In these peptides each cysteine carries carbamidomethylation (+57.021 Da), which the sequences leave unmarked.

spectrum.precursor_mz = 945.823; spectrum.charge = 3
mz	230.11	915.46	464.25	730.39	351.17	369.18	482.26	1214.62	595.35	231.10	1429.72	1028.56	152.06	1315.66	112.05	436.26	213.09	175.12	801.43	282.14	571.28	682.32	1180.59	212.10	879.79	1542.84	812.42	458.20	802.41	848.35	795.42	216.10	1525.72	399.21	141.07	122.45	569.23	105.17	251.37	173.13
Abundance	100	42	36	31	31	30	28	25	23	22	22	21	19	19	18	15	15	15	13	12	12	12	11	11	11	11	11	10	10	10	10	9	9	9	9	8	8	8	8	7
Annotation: 175.12 -> y1 +R; 730.39 -> y6; 801.43 -> y7 +A; 915.46 -> y8 +N; 1028.56 -> y9 +I; 1214.62 -> y11 +GE; 1315.66 -> y12 +T; 1429.72 -> y13 +N; 282.14 -> b3 +(pyro)-QVA; 369.18 -> b4 +S; 482.26 -> b5 +L; 595.35 -> b6 +L; 1180.59 -> b11; 351.17 -> b4-H2O; 464.25 -> b5-H2O; 216.10 -> int(QS)
Peptide: (pyro)-QVASLLQSQNQIINTGEINAGEQQLR
Conf.: 99%
Elemental formula: C119H199N37O43
Theoretical neutral mass: 2834.4522 Da
Intensity explained: 50%
Measured neutral mass: 2834.447 Da
Order taken from the database: Q1-A3, Q7-Q11, G16-E17, G21-L25

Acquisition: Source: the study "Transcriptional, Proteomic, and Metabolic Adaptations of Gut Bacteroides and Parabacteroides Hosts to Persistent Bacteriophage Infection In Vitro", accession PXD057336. Cleavage enzyme: trypsin. The fragmentation method was HCD, and the measurements were made on Orbitrap Exploris 480.